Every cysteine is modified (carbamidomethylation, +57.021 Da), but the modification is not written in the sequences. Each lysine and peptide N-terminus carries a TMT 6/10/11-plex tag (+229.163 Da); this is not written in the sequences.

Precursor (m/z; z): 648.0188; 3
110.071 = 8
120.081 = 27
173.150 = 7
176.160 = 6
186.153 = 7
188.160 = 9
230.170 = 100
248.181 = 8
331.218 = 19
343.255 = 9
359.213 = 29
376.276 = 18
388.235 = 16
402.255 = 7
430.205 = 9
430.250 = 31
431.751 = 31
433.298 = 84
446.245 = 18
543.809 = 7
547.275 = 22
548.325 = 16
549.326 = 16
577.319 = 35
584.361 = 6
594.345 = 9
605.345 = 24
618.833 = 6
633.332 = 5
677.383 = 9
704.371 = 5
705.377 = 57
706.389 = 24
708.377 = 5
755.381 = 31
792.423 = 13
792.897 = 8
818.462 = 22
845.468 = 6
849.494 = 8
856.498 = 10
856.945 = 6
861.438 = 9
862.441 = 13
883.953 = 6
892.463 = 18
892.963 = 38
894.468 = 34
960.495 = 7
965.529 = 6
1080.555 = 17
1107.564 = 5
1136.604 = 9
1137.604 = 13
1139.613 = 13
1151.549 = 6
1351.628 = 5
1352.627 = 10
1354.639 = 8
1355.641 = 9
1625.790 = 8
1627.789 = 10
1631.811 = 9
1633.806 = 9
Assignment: EAFQLFDRTGDGK (confident, 99%)
Molecular formula: C81[13C]8H138N20[15N]2O26; Calculated mass: 1941.0362 Da; Error: -0.8 ppm; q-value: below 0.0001; Protein's organism: Mus musculus; Observed mass: 1941.035 Da; Residues whose order the peaks leave open: none
Peak annotations: 376.276 y1; 433.298 y2; 548.325 y3; 605.345 y4; 706.389 y5; 431.751 y6++; 792.423 y12++; 359.213 b1; 430.250 b2; 577.319 b3; 705.377 b4; 818.462 b5; 965.529 b6; 1080.555 b7; 618.833 b8++; 755.381 b11++; 845.468 y6-NH3; 960.495 y7-NH3; 1107.564 y8-NH3; 331.218 a1; 402.255 a2; 549.326 a3; 677.383 a4; 430.205 DRTG internal; 120.081 F immonium; 230.170 tag ion

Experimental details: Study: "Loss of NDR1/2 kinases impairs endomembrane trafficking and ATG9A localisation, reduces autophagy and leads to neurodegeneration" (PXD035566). organism=Mus musculus. Sample conditions: strain: C57BL/6J background; material: hippocampus; time: postnatal day 20; extract: total proteome (phospho-enrichment flow-through), high-pH reversed-phase fraction; tmt mix: 5 control and 5 Ndr1/2 double knockout hippocampi; fraction: high-pH fraction 4. The protease here was trypsin. The peptide ions were fragmented by HCD; the mass spectrometer was Orbitrap Eclipse.